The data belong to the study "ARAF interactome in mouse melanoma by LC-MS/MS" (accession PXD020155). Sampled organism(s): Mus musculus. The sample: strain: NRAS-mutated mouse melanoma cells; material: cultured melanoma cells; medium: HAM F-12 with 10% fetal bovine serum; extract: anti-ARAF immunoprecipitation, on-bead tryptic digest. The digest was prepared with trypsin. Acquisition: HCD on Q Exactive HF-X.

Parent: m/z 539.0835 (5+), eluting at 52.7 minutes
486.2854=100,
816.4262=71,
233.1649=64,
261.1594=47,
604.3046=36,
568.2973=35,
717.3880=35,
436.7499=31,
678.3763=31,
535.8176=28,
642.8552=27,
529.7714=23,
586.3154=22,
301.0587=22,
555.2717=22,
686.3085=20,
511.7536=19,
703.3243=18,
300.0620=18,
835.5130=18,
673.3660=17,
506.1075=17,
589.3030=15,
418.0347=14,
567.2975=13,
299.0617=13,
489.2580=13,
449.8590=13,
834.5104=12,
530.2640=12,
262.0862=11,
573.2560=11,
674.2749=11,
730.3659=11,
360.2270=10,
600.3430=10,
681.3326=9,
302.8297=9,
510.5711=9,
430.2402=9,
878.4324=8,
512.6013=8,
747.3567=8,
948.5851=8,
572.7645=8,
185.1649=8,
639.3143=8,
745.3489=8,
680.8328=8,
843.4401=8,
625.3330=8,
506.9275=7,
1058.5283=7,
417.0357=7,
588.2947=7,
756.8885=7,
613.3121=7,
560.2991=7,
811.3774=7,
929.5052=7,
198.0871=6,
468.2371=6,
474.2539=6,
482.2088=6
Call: SDKWIDIHNPATNEVVGRVPQSTK
Estimated confidence: probable
Chemical formula: C117H187N35O38 | Calculated monoisotopic mass: 2690.3776 Da | Error: +1.3 ppm | Taxon: Mus musculus | Precursor neutral mass: 2690.381 Da | Residues the ladder does not order: S1-D6, I7-N9, P10-A11, T12-N13, G17-V19, P20-K24
Marked peaks:
486.2854=100 (y9^2+),
816.4262=71 (?),
233.1649=64 (?),
261.1594=47 (?),
604.3046=36 (?),
568.2973=35 (?),
717.3880=35 (?),
436.7499=31 (y8^2+),
678.3763=31 (?),
535.8176=28 (y10^2+),
642.8552=27 (?),
529.7714=23 (?),
586.3154=22 (?),
301.0587=22 (?),
555.2717=22 (b9^2+),
686.3085=20 (?),
511.7536=19 (?),
703.3243=18 (?),
300.0620=18 (?),
835.5130=18 (?),
673.3660=17 (?),
506.1075=17 (?),
589.3030=15 (?),
418.0347=14 (?),
567.2975=13 (?),
299.0617=13 (?),
489.2580=13 (?),
449.8590=13 (?),
834.5104=12 (?),
530.2640=12 (?),
262.0862=11 (?),
573.2560=11 (?),
674.2749=11 (?),
730.3659=11 (?),
360.2270=10 (?),
600.3430=10 (y11^2+),
681.3326=9 (b12-NH3^2+),
302.8297=9 (?),
510.5711=9 (?),
430.2402=9 (?),
878.4324=8 (?),
512.6013=8 (?),
747.3567=8 (?),
948.5851=8 (?),
572.7645=8 (?),
185.1649=8 (?),
639.3143=8 (b11^2+),
745.3489=8 (b6),
680.8328=8 (b12-H2O^2+),
843.4401=8 (?),
625.3330=8 (?),
506.9275=7 (?),
1058.5283=7 (?),
417.0357=7 (?),
588.2947=7 (?),
756.8885=7 (?),
613.3121=7 (?),
560.2991=7 (y5),
811.3774=7 (b14^2+),
929.5052=7 (?),
198.0871=6 (?),
468.2371=6 (?),
474.2539=6 (?),
482.2088=6 (?)